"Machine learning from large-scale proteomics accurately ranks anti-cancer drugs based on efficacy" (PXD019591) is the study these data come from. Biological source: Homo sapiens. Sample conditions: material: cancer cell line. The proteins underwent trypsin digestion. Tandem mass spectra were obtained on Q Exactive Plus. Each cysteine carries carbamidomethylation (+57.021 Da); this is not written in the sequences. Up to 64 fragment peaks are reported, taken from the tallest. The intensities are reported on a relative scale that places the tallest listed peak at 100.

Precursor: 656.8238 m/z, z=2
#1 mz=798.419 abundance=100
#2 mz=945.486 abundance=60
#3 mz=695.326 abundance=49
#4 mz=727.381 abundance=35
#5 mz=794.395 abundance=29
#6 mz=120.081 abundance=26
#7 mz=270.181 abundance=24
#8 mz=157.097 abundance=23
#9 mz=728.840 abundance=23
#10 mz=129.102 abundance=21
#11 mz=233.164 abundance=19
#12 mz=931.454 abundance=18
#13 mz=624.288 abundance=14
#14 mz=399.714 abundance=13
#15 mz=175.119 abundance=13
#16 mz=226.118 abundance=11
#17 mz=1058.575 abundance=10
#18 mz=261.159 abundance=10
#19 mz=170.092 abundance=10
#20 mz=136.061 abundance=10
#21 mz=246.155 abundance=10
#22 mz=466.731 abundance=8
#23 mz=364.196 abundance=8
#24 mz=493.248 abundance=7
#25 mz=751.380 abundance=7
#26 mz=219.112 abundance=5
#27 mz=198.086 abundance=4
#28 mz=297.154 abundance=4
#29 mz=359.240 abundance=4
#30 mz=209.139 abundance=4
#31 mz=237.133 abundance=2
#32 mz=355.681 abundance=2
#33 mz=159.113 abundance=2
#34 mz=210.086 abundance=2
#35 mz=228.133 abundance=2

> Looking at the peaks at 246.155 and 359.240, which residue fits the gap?
Delta = 113.085; match: leucine or isoleucine (L/I) (residue mass 113.084).

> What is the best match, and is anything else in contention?
GVLFAS[+79.9663]GQNLAR
Estimated probability: 99%
Other possibilities: none found

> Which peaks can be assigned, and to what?
175.119 = y1 | 246.155 = y2 | 359.240 = y3 | 157.097 = b2 | 270.181 = b3 | 727.381 = y7-H3PO4 | 364.196 = y7-H3PO4++ | 798.419 = y8-H3PO4 | 399.714 = y8-H3PO4++ | 945.486 = y9-H3PO4 | 1058.575 = y10-H3PO4 | 129.102 = a2 | 219.112 = int. FA | 228.133 = int. NL | 233.164 = int. LF-CO | 261.159 = int. LF | 120.081 = Imm-F

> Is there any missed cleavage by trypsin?
No site was missed.

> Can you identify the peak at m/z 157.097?
The peak at m/z 157.097 is assigned to b2, which represents the first 2 residues (GV), charge 1+.